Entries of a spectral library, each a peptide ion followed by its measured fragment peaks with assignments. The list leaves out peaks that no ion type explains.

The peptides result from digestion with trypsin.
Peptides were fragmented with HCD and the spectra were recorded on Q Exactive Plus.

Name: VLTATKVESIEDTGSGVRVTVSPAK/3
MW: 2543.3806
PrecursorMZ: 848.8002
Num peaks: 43
185.164 72 a2
201.121 17 y2-NH3
213.159 69 b2
215.137 17 int. LT
218.148 17 y2
230.149 28 int. TK
243.132 18 int. IE
296.196 25 b3-H2O
314.206 29 b3
315.201 89 y3
367.232 26 b4-H2O
384.221 12 y4-H2O
402.232 53 y4
468.281 21 b5-H2O
486.289 17 b5
501.301 17 y5
614.383 14 b6
629.856 77 y13^2
687.368 43 y14^2
713.453 34 b7
744.393 13 y22^3
751.890 12 y15^2
778.079 57 y23^3
808.430 15 y16^2
815.773 22 y24^3
842.790 38 precursor-H2O^3
851.944 51 y17^2
907.463 23 y18-H2O^2
916.469 75 y18^2
966.001 100 y19^2
1030.053 54 y20^2
1072.068 13 b21^2
1080.577 46 y21^2
1106.577 18 b22-H2O^2
1107.093 21 b22-NH3^2
1115.597 22 b22^2
1116.092 50 y22^2
1157.615 21 y23-H2O^2
1166.617 44 y23^2
1258.697 16 y13
1286.663 17 b12
1373.725 13 y14
1502.771 21 y15
Match probability: 99%